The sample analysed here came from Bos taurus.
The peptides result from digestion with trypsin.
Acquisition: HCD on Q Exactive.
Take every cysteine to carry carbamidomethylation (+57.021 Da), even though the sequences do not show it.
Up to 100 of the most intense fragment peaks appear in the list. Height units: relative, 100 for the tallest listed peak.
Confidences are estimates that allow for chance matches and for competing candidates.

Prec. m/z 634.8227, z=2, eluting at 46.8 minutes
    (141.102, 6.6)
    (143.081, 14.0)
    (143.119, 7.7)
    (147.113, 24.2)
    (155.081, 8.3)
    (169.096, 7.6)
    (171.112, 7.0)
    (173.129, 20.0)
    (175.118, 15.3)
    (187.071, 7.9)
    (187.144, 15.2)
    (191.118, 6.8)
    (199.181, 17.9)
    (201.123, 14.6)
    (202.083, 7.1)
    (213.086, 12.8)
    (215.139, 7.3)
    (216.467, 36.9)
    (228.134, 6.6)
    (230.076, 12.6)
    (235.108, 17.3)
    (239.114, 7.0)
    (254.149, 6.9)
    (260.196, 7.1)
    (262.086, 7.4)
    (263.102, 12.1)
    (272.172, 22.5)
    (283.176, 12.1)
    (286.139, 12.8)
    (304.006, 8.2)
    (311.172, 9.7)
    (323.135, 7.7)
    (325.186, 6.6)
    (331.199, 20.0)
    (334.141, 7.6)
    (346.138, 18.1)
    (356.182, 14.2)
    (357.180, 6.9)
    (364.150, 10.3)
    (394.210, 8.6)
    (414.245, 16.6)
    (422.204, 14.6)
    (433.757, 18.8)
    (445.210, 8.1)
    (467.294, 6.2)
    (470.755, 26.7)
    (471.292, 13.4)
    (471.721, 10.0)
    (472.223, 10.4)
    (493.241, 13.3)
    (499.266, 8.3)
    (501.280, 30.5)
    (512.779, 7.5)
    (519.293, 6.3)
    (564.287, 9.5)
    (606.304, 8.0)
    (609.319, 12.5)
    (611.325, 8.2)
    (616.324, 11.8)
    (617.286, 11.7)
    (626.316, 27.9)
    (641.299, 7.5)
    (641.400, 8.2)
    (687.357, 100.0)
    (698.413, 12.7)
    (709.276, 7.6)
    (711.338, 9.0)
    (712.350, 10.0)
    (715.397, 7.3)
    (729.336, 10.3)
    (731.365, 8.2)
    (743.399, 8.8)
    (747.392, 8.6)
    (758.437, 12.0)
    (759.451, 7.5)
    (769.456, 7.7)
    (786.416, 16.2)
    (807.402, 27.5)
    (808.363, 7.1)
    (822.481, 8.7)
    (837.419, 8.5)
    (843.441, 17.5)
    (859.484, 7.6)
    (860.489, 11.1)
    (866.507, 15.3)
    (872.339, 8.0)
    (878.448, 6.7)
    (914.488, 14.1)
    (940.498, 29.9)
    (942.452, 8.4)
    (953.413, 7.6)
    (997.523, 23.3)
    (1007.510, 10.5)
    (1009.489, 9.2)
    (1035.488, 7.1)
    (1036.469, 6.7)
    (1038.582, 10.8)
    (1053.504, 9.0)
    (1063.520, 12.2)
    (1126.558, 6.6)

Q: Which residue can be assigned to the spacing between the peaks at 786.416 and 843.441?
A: Between the peaks lies a gap of 57.025, matching glycine (G), for which the residue mass is 57.021.

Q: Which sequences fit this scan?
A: AAEGPGVWSPAAR
Certainty: 0.99

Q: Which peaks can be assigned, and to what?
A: {"y1": 175.118, "y4": 414.245, "y5": 501.280, "y6": 687.357, "y7": 786.416, "y8": 843.441, "y9": 940.498, "y9++": 470.755, "y10": 997.523, "y10++": 499.266, "y11": 1126.558, "b2": 143.081, "b7-H2O": 564.287, "precursor-NH3++": 626.316, "int(PGV)": 254.149, "int(GPGV)": 311.172}

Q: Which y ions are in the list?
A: y1, y4, y5, y6, y7, y8, y9, y10 and y11.

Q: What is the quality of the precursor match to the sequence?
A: Theoretical m/z 634.8227; mass error -0.1 ppm.

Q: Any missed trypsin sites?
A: Zero missed sites.